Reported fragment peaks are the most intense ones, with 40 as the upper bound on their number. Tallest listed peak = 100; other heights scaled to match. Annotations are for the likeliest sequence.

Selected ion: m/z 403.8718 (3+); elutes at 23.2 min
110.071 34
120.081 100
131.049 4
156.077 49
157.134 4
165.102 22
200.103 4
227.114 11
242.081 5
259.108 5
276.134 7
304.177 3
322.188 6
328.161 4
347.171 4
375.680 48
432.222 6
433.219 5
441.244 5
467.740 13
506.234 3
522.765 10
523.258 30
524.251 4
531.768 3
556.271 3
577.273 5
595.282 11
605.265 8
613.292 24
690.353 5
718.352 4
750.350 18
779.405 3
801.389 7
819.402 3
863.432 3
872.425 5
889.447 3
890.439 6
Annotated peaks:
y1	156.077
y2	227.114
y3	328.161
y4	441.244
y5	556.271
y6	613.292
y7	750.350
y7 2+	375.680
y8	863.432
y8 2+	432.222
y9 2+	467.740
y10 2+	531.768
b2	276.134
b3	347.171
y6-H2O	595.282
y10-H2O 2+	522.765
y10-NH3 2+	523.258
b2-NH3	259.108
int(QA)	200.103
int(AIH)	322.188
Imm-H	110.071
Imm-F	120.081
Interpretation: FQAIHGDLTAH (confidence 99%)
Calculated mass: 1208.5938 Da
Precursor mass error: -0.2 ppm
Explained intensity: 80%
Backbone bonds with an ion: 10 of 10
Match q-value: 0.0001
Protein: Neutral endopeptidase (pepO, A0A0D8FS07)
Observed mass: 1208.594 Da
Order not shown by the fragments: none

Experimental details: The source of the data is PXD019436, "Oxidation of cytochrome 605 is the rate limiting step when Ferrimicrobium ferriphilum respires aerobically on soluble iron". Material from Ferrimicrobium acidiphilum DSM 19497 was analysed. Experimental condition: run type: fraction series; strain: DSM 19497; material: cells; fraction: basic reverse phase fraction 08. The digest was prepared with trypsin. Note that the data were acquired on Orbitrap Fusion with HCD fragmentation.